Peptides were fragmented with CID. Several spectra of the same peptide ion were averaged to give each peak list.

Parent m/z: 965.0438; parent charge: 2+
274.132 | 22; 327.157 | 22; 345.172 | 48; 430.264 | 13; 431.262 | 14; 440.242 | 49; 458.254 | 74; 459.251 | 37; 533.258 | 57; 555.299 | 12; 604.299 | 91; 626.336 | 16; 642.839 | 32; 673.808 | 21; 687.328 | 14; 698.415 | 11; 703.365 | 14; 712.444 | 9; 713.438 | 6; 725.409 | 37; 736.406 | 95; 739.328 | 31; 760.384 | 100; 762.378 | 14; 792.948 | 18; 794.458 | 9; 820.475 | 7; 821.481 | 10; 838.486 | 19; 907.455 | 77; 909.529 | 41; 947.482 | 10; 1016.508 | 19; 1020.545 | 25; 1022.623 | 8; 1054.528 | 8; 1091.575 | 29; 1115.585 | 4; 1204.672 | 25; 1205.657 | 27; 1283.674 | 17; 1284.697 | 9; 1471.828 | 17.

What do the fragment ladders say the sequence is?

Precursor (2+) at m/z 965.0438: neutral mass 1928.073 Da.

y series, C-terminal residue first, counted from water plus a proton (19.018):
y(n) 533.258: +514.240 = a gap (residues unknown)
y(n) 604.299: +71.041 = A
y(n) 703.365: +99.066 = V
y(n) 760.384: +57.019 = G
y(n) 907.455: +147.071 = F
y(n) 1020.545: +113.090 = L/I
y(n) 1091.575: +71.030 = A
y(n) 1204.672: +113.097 = L/I
y(n) 1471.828: +267.156 = a gap (residues unknown)
From the final y ion to the whole peptide (MH+): 457.25 = a gap (residues unknown)

The b ladder begins at 1.007 (a proton) and is read from the N-terminus:
b(n) 274.132: +273.125 = a gap consistent with S + W
b(n) 345.172: +71.040 = A
b(n) 458.254: +113.082 = L/I
b(n) 555.299: +97.045 = P
b(n) 626.336: +71.037 = A
b(n) 725.409: +99.073 = V
b(n) 838.486: +113.077 = L/I
b(n) 909.529: +71.043 = A
b(n) 1022.623: +113.094 = L/I

That gives <gap 273.125>ALPAVLALFGVA<gap 514.240>; these steps do not settle the rest. I and L are not distinguished.

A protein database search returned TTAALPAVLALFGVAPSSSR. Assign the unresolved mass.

Gap 273.125 -> TTA (273.132)
Gap 514.240 -> PSSSR (514.250)
Calculated mass 1928.073 Da; observed 1928.073 Da.

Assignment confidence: near certain
Interpreted peaks: {"274.132": "b3", "327.157": "b4-H2O", "345.172": "b4", "430.264": "a5", "440.242": "b5-H2O", "458.254": "b5", "459.251": "b5 M+1", "533.258": "y5", "555.299": "b6", "604.299": "y6", "626.336": "b7", "703.365": "y7", "725.409": "b8", "736.406": "y15²⁺", "760.384": "y8", "792.948": "y16²⁺", "820.475": "b9-H2O", "838.486": "b9", "907.455": "y9", "909.529": "b10", "1020.545": "y10", "1022.623": "b11", "1091.575": "y11", "1204.672": "y12", "1205.657": "y12 M+1", "1471.828": "y15"}